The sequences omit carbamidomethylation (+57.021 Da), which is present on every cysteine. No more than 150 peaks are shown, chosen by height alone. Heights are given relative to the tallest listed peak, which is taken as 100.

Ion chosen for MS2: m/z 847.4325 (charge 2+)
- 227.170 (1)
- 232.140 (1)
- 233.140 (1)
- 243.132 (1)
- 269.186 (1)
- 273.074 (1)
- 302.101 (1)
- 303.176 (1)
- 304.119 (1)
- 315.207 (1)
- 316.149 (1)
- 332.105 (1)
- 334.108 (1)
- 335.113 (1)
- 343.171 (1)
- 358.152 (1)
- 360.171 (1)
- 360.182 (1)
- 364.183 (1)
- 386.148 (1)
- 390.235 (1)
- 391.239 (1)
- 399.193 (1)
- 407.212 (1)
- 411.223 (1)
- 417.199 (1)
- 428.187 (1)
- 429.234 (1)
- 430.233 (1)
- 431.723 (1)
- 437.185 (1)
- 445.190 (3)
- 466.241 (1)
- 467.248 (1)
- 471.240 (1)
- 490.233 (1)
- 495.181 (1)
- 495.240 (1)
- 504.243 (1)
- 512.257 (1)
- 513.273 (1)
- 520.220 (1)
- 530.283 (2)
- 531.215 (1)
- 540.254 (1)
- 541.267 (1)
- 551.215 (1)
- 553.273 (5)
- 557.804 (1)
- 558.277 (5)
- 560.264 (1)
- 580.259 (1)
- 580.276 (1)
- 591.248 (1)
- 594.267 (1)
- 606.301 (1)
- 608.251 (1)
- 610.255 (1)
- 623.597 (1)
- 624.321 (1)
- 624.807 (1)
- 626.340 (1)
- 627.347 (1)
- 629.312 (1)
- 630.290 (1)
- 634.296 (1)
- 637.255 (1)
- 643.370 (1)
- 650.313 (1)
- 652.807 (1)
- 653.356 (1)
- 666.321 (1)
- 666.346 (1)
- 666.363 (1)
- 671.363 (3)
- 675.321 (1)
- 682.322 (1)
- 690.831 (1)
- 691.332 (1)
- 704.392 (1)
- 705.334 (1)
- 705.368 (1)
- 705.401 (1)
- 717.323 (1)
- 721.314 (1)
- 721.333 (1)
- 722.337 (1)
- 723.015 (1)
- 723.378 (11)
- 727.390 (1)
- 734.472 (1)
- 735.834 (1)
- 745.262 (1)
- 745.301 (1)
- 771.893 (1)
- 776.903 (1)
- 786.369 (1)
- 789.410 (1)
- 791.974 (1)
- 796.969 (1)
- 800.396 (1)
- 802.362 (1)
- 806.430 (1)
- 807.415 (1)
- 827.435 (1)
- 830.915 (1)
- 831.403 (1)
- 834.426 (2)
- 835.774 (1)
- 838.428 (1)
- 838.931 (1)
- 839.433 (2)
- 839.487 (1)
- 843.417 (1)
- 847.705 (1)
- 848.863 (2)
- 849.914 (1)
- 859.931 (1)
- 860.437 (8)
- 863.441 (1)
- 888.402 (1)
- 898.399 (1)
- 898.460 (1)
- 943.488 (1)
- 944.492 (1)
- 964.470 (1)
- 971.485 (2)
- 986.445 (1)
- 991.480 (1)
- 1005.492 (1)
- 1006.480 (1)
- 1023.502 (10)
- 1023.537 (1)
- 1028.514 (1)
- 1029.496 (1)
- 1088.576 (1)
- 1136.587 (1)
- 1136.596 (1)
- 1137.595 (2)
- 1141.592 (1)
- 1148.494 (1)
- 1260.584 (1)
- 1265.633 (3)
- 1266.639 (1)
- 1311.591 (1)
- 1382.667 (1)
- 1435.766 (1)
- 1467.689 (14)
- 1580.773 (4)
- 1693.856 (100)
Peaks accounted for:
232.140: y2
303.176: y3
466.241: y4
553.273: y5
666.363: y6
723.378: y7
860.437: y8
1023.502: y9
512.257: y9²⁺
1136.587: y10
1265.633: y11
690.831: y12²⁺
1467.689: y13
1580.773: y14
429.234: b4
558.277: b5
671.363: b6
834.426: b7
971.485: b8
1028.514: b9
1141.592: b10
705.368: y7-H2O
843.417: y8-NH3
1005.492: y9-H2O
1006.480: y9-NH3
624.807: y11-NH3²⁺
682.322: y12-NH3²⁺
411.223: b4-H2O
653.356: b6-H2O
530.283: a5
643.370: a6
806.430: a7
943.488: a8
838.428: prec-H2O²⁺
1693.856: prec
316.149: int. ISD
358.152: int. YHG
430.233: b4+i
691.332: y12²⁺+i
838.931: prec-H2O²⁺+i
944.492: a8+i
1266.639: y11+i
First choice: IISDEIYHGLSYAGR
Match probability: 99%
Modified residues: none; Calculated mass: 1692.8471 Da; Error: +2.0 ppm; Matched intensity: 79%; Bond coverage: 13 of 14; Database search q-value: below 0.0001; From protein: Aminotransferase (CCNA_02539, A0A0H3CCD5); Residues: 190-204; Protein's organism: Caulobacter vibrioides; Measured neutral mass: 1692.850 Da; Residues whose order the peaks leave open: G14-R15

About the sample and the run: Sample origin: Caulobacter vibrioides NA1000. Enzyme: trypsin. Measured on timsTOF Pro.